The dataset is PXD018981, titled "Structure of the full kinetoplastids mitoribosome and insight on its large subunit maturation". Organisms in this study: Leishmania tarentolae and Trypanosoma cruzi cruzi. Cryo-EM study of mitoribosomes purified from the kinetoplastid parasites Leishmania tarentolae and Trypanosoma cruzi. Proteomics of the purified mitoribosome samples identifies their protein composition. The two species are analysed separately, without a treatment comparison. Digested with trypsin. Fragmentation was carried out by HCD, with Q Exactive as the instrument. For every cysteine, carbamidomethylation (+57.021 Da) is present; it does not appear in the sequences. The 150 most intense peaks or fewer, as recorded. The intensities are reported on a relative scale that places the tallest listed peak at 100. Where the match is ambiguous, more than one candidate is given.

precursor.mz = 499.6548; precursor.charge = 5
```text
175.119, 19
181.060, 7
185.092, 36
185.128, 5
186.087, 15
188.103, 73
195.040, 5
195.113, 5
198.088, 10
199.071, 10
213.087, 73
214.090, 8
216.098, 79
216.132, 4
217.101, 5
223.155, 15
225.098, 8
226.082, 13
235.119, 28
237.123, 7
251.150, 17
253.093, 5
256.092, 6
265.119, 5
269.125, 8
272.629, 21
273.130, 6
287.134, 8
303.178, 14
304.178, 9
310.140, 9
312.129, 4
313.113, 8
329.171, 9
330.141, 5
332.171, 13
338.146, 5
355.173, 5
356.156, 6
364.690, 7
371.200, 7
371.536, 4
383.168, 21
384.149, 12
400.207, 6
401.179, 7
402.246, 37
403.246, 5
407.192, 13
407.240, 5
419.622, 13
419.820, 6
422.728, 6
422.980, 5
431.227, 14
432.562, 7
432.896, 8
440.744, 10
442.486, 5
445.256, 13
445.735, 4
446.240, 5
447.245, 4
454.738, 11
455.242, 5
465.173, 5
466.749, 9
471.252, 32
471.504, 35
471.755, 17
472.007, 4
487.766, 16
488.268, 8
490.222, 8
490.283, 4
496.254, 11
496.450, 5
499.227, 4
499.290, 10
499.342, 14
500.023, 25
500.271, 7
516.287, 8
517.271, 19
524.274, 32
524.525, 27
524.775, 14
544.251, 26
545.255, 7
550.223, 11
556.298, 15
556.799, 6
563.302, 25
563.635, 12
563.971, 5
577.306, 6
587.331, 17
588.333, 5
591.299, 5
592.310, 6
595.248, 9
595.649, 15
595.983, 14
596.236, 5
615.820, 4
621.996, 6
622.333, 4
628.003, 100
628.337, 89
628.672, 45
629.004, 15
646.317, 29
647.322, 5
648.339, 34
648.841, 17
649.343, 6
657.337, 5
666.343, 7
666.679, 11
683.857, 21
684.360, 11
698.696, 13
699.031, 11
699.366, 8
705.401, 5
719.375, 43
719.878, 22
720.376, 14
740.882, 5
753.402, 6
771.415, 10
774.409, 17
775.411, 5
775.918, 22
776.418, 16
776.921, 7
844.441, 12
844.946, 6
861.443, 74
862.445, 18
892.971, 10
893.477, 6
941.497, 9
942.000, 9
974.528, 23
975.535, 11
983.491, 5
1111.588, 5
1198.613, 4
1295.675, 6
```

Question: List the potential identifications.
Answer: NTGGAPDPPHIAAPSHLSKEDVQR [99%]

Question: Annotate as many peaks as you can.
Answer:
628.00,y17+++
628.34,y17+++ iso1
216.10,b2
861.44,y7
188.10,a2
213.09,int. PD
628.67,y17+++ iso2
719.38,y13++
402.25,y3
185.09,int. PS
648.34,y11++
646.32,y5
235.12,int. PH
544.25,int. PDPPH
563.30,y15+++
974.53,y8
775.92,y14++
719.88,y13++ iso1
383.17,b5-H2O
683.86,y12++
175.12,y1
517.27,y4
862.45,y7 iso1
587.33,int. PPHIAA
648.84,y11++ iso1
251.15,int. HI
774.41,y6
776.42,y14++ iso1
487.77,y8++
629.00,y17+++ iso3
556.30,y9++
186.09,int. GGA
595.65,y16+++
223.16,int. HI-CO
303.18,y2
431.23,y7++
595.98,y16+++ iso1
720.38,y13++ iso2
332.17,int. PPH
445.26,int. PPHI
407.19,int. PDPP
698.70,y19+++
384.15,b5-NH3
844.44,y15++
563.64,y15+++ iso1
666.68,y18+++ iso1
975.54,y8 iso1
684.36,y12++ iso1
699.03,y19+++ iso1
496.25,parent-NH3^5
198.09,b2-H2O
199.07,b2-NH3
892.97,y16++
941.50,y17++
310.14,int. PDP
595.25,b7-H2O
942.00,y17++ iso1
214.09,int. PD iso1
699.37,y19+++ iso2
225.10,int. SH
313.11,b4-NH3
488.27,y8++ iso1
287.13,int. TGGA
432.90,y11+++ iso1
666.34,y18+++
776.92,y14++ iso2
432.56,y11+++
371.20,y9+++
545.26,int. PDPPH iso1
401.18,b5
556.80,y9++ iso1
649.34,y11++ iso2
1295.68,y11
400.21,y10+++
893.48,y16++ iso1
844.95,y15++ iso1
256.09,b3-NH3
775.41,y6 iso1
330.14,b4
1111.59,y9
647.32,y5 iso1
217.10,b2 iso1
588.33,int. PPHIAA iso1
195.11,int. PP
657.34,int. PDPPHI
496.45,parent-NH3^5 iso1
596.24,b7-NH3
185.13,int. IA
563.97,y15+++ iso2
403.25,y3 iso1
312.13,b4-H2O
371.54,y9+++ iso1
216.13,int. SK
1198.61,y10

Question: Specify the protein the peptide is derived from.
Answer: Uncharacterized protein (LtaPh_1708400, A0A640KF08, Leishmania tarentolae), residues 757 to 780.

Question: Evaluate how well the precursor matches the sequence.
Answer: Calc. m/z 499.6545, error +0.6 ppm.